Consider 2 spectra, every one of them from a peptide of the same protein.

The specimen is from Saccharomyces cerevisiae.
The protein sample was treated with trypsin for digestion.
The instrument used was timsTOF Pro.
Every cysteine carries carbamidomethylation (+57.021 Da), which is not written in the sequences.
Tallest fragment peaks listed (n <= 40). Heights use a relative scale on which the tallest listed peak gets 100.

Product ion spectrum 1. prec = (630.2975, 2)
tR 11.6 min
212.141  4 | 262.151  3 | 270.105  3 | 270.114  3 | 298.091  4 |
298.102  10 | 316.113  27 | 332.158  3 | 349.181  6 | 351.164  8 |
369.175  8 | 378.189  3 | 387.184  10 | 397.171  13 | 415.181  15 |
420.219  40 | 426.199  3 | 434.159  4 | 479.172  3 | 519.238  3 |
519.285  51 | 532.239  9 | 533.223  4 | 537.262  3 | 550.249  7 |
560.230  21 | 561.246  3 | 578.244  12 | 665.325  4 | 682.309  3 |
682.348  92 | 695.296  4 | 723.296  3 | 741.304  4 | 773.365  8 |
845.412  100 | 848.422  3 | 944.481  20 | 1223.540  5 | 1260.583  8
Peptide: EGEVYYVASSR
Match confidence: 99%
Fragment ions: y2 at 262.151; y3 at 349.181; y4 at 420.219; y5 at 519.285; y6 at 682.348; y7 at 845.412; y8 at 944.481; y9++ at 537.262; b3 at 316.113; b4 at 415.181; b5 at 578.244; b6 at 741.304; y3-NH3 at 332.158; y6-NH3 at 665.325; b3-H2O at 298.102; b4-H2O at 397.171; b5-H2O at 560.230; b6-H2O at 723.296; a4 at 387.184; a5 at 550.249; internal VYY at 426.199

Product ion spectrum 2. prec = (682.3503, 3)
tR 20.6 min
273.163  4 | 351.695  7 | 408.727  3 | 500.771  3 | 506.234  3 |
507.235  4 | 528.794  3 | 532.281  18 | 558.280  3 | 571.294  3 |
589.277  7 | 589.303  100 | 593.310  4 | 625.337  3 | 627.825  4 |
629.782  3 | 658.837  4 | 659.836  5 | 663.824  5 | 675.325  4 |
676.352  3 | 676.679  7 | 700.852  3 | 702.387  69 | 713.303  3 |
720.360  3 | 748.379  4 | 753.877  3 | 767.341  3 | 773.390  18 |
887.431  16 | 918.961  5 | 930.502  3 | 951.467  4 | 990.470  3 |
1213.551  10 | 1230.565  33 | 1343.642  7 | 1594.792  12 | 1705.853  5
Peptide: DFSRPAVNLDDILGTQQR
Match confidence: 99%
Fragment ions: y4 at 532.281; y5 at 589.303; y6 at 702.387; y6++ at 351.695; y8 at 930.502; b4 at 506.234; b7 at 773.390; b8 at 887.431; b9++ at 500.771; b10++ at 558.280; b11 at 1230.565; b12 at 1343.642; y5-H2O at 571.294; y11-H2O++ at 627.825; b11-NH3 at 1213.551; b12-NH3++ at 663.824; b13-NH3++ at 720.360; b14-H2O++ at 748.379; prec-H2O+++ at 676.352; prec-NH3+++ at 676.679

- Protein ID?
  FAS1 domain-containing protein YDR262W (YDR262W, Q12331).

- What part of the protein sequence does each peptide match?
  DFSRPAVNLDDILGTQQR (72-89), EGEVYYVASSR (234-244).

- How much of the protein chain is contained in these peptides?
  29 of the 272 residues, or 11%.